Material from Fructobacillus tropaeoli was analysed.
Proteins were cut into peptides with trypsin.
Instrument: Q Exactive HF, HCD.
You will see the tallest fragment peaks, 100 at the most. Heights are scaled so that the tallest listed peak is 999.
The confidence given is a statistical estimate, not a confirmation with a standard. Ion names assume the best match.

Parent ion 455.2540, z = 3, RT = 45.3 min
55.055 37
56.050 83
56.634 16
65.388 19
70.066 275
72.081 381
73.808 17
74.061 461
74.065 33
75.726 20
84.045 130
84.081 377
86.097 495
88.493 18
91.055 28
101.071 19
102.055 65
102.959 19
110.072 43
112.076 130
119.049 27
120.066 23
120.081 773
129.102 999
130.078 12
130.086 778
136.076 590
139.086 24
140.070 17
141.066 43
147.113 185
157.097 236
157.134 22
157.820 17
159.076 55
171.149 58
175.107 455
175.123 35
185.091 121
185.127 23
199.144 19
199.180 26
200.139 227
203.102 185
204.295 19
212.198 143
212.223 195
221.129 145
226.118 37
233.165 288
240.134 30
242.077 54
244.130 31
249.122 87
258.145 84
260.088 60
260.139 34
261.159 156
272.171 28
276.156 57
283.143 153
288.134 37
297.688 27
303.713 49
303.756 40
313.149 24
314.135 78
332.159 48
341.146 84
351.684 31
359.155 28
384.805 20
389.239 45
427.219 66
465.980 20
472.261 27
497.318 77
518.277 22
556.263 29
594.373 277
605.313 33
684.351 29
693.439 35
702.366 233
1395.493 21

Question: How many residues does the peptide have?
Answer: A total of 12 residues.

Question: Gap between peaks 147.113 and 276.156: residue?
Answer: Delta = 129.043; match: glutamate (E) (residue mass 129.043).

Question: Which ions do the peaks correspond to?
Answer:
P immonium: 70.066
y1++: 74.061
E-H2O immonium: 84.045
K-NH3 immonium: 84.081
L/I immonium: 86.097
E immonium: 102.055
F immonium: 120.081
y1-H2O: 129.102
y1-NH3: 130.086
y1: 147.113
internal-LA-CO: 157.134
a2: 175.107
b2-H2O: 185.091
internal-LA: 185.127
internal-AK: 200.139
b2: 203.102
internal-TF-CO: 221.129
internal-FL-CO: 233.165
internal-TF: 249.122
y2-H2O: 258.145
internal-FL: 261.159
y2: 276.156
internal-PSE: 314.135
b3-H2O: 332.159
y6++: 351.684
y3: 389.239
internal-PSEI: 427.219
y4: 518.277
internal-PSEIE: 556.263
y5: 605.313
y6-H2O: 684.351
y6: 702.366

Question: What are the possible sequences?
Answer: TTFLAKPSEIEK
Estimated probability: 99%
Not ruled out: nothing close

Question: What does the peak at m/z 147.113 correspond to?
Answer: The ion y1 gives the peak at m/z 147.113; it corresponds to the last residue (K), charge 1+.

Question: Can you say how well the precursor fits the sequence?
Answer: That is an error of +0.5 ppm, since the calculated m/z is 455.2538.

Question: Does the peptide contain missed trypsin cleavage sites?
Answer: No site was missed.

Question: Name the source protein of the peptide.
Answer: Large ribosomal subunit protein uL13 (rplM, A0A3F3H1N0), residues 3 to 14.